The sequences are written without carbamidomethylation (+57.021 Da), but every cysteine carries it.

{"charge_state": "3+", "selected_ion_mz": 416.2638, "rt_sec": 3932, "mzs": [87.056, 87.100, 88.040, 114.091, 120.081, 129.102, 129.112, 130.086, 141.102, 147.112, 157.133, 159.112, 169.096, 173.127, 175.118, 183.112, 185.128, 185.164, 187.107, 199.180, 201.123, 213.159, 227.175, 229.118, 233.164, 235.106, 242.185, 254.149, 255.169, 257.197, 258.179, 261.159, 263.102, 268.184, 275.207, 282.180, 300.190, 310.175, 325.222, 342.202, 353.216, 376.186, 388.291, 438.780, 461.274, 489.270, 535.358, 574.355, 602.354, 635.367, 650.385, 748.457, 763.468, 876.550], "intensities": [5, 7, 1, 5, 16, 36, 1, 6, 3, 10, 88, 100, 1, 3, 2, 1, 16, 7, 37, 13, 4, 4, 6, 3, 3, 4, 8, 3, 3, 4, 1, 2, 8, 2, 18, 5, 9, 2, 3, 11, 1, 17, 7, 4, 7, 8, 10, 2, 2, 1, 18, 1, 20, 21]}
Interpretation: ALSVLLDFLKK (confidence 99%)
Elemental formula: C60H103N13O15
Calculated mass: 1245.7697 Da
Precursor mass error: -0.1 ppm
Intensity explained: 92%
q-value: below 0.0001
Taxon: Phaeodactylum tricornutum
Precursor neutral mass: 1245.770 Da
Order taken from the database: A1-L2, S3-V4
What each peak is:
- y1 +K, 147.112
- y2 +K, 275.207
- y3 +L, 388.291
- y4 +F, 535.358
- y4^2+, 268.184
- y5 +D, 650.385
- y6 +L, 763.468
- y7 +L, 876.550
- y7^2+, 438.780
- b2 +AL, 185.128
- y1-H2O, 129.102
- y1-NH3, 130.086
- y2-H2O, 257.197
- y2-NH3, 258.179
- b3-H2O, 254.149
- b4-H2O, 353.216
- a2, 157.133
- internal SV-CO, 159.112
- internal SV-H2O, 169.096
- internal LS-CO, 173.127
- internal LS-H2O, 183.112
- internal VL-CO, 185.164
- internal SV, 187.107
- internal LL-CO, 199.180
- internal LS, 201.123
- internal VL, 213.159
- internal LL, 227.175
- internal LD, 229.118
- internal FL-CO, 233.164
- internal DF-CO, 235.106
- internal LK, 242.185
- internal FL, 261.159
- internal DF, 263.102
- internal LSV-H2O, 282.180
- internal LSV, 300.190
- internal LLD, 342.202
- internal LDF, 376.186
- internal LLDF, 489.270
- imm D, 88.040
- imm F, 120.081

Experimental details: The sample was prepared from Phaeodactylum tricornutum. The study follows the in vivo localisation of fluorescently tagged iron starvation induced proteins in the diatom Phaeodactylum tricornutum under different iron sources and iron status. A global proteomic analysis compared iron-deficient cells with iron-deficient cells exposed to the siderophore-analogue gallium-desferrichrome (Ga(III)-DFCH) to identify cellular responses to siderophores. Conditions of this sample: material: cells. The enzyme used for digestion was trypsin. MS instrument: Q Exactive Plus.